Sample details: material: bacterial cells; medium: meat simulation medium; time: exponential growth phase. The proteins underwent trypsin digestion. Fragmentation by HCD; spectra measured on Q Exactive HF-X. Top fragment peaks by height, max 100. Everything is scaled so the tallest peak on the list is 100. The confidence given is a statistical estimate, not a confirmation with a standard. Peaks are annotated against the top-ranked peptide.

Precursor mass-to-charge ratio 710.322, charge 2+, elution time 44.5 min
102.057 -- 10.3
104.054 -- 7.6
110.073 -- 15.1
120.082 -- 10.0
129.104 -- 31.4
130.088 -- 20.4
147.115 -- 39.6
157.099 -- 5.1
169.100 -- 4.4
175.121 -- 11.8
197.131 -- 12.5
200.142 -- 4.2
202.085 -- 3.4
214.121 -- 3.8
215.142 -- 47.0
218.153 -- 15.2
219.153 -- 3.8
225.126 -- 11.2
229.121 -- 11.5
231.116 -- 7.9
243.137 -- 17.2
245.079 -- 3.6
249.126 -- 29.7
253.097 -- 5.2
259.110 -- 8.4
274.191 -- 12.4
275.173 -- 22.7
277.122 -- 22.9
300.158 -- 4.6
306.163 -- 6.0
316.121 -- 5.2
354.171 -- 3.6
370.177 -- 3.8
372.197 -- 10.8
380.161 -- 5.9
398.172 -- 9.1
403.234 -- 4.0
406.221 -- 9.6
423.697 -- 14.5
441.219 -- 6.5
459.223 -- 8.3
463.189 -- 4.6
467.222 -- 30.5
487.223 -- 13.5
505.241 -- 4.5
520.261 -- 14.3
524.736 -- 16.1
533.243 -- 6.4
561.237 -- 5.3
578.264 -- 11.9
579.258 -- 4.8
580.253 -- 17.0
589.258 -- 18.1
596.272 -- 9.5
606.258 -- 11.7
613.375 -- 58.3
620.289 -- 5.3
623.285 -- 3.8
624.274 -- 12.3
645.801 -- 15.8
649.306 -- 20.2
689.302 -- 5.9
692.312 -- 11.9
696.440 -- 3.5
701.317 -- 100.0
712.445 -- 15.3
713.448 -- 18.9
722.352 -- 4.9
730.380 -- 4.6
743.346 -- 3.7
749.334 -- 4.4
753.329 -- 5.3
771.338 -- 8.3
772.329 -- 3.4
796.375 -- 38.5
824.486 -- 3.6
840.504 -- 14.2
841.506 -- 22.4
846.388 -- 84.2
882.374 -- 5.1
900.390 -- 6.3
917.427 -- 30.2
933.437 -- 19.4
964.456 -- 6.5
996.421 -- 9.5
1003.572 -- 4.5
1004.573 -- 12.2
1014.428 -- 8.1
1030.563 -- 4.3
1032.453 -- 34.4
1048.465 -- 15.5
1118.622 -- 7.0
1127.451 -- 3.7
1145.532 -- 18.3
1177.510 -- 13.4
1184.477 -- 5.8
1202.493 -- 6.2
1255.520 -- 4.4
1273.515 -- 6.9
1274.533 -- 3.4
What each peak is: 147.115 y(1), 218.153 y(2), 275.173 y(3), 406.221 y(4), 520.261 y(5), 649.306 y(6), 796.375 y(7), 933.437 y(8), 467.222 y(8)²⁺, 1048.465 y(9), 524.736 y(9)²⁺, 1177.510 y(10), 589.258 y(10)²⁺, 645.801 y(11)²⁺, 243.137 b(2), 624.274 b(5), 771.338 b(6), 900.390 b(7), 1014.428 b(8), 1202.493 b(10), 129.104 y(1)-H2O, 130.088 y(1)-NH3, 200.142 y(2)-H2O, 580.253 y(10)-H2O²⁺, 225.126 b(2)-H2O, 354.171 b(3)-H2O, 606.258 b(5)-H2O, 753.329 b(6)-H2O, 882.374 b(7)-H2O, 996.421 b(8)-H2O, 1127.451 b(9)-H2O, 1184.477 b(10)-H2O, 1255.520 b(11)-H2O, 102.057 a(1), 215.142 a(2), 596.272 a(5), 743.346 a(6), 701.317 prec-H2O²⁺, 245.079 int(ED), 249.126 int(FE-CO), 253.097 int(DH), 259.110 int(FE-H2O), 277.122 int(FE), 104.054 immonium M, 110.073 immonium H, 120.082 immonium F, 219.153 y(2) M+1
Candidates:
* ELEDHFENMGAK: very high, 99%
Mods: none | Chemical formula: C60H90N16O22S | Explained intensity: 56% | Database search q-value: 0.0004